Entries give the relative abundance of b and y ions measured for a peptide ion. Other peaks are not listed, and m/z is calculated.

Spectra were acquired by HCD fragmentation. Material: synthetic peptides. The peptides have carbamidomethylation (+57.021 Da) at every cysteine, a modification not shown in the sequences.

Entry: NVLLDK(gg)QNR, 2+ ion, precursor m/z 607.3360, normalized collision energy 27
175.119 5 y1
214.119 59 b2
289.162 4 y2
327.203 38 b3
417.220 6 y3
440.287 7 b4
444.238 6 y6(2+)
500.780 46 y7(2+)
555.314 8 b5
659.358 22 y4
774.385 66 y5
887.469 87 y6
1000.553 100 y7

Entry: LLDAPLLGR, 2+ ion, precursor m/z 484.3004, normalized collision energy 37
175.119 13 y1
227.175 18 b2
232.140 6 y2
278.184 7 y5(2+)
342.202 20 b3
345.224 6 y3
371.216 2 y7(2+)
413.239 1 b4
458.309 7 y4
510.292 2 b5
555.361 64 y5
626.398 75 y6
741.425 100 y7
854.509 14 y8

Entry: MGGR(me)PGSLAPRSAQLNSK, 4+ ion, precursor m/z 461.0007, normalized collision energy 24
500.780 2 y9(2+)
536.299 1 y10(2+)
551.645 6 y16(3+)
570.652 100 y17(3+)

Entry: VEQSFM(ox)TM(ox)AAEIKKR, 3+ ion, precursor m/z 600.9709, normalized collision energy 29
175.119 26 y1
229.118 94 b2
272.700 5 y4(2+)
303.214 13 y2
337.221 2 y5(2+)
357.177 16 b3
372.740 5 y6(2+)
408.259 8 y7(2+)
431.309 17 y3
444.209 4 b4
481.776 11 y8(2+)
532.300 41 y9(2+)
544.393 17 y4
605.818 45 y10(2+)
673.436 16 y5
679.352 40 y11(2+)
722.868 100 y12(2+)
744.473 17 y6
786.897 77 y13(2+)
815.510 20 y7
851.419 30 y14(2+)
962.545 7 y8
1063.593 11 y9
1210.628 2 y10

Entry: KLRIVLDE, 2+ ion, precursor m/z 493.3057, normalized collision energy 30
148.060 52 y1
263.087 84 y2
305.724 16 b5(2+)
362.266 25 b6(2+)
376.171 8 y3
398.287 9 b3
419.779 100 b7(2+)
588.324 7 y5
610.440 37 b5
723.524 65 b6
744.425 16 y6
838.551 49 b7
857.509 30 y7